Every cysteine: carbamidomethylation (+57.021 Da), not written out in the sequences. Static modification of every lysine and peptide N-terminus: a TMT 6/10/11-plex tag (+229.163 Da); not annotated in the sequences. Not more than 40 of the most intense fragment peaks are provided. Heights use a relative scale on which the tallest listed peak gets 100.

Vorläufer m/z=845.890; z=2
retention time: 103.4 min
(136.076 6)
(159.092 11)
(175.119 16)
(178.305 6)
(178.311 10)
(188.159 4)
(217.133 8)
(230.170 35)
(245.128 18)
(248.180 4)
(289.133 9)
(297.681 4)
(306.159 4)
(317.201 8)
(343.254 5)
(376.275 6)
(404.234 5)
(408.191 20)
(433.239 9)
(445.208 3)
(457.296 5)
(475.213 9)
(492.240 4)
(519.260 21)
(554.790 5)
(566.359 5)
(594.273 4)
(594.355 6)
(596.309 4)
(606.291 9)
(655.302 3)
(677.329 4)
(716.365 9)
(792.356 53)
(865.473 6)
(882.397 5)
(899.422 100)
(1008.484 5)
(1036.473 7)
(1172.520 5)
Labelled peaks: 136.076 [Y immonium]; 159.092 [W immonium]; 175.119 [y(1)]; 217.133 [PF-CO internal]; 230.170 [cleaved tag]; 245.128 [PF internal]; 289.133 [y(2)-NH3]; 306.159 [y(2)]; 317.201 [b(1)]; 404.234 [b(2)]; 408.191 [PFY internal]; 475.213 [y(3)-NH3]; 492.240 [y(3)]; 519.260 [b(3)]; 594.273 [PFYW internal]; 606.291 [b(4)]; 655.302 [y(4)]; 677.329 [b(5)]; 792.356 [b(6)]; 882.397 [y(6)-NH3]; 899.422 [y(6)]; 1008.484 [a(8)]; 1036.473 [b(8)]; 1172.520 [y(9)]
Likeliest peptide: SSDSADPFYWMR
Match confidence: 0.99
Calculated mass: 1689.7660 Da
Matched intensity: 80%
Backbone bonds with an ion: 10 of 11
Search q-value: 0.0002
Measured neutral mass: 1689.765 Da
Specificity: one end was not made by the enzyme

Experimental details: organism=Mus musculus. Sample conditions: material: jejunal tissue. Proteolytic enzyme: trypsin. Mass spectrometer: Orbitrap Fusion Lumos. Fragmentation method: HCD.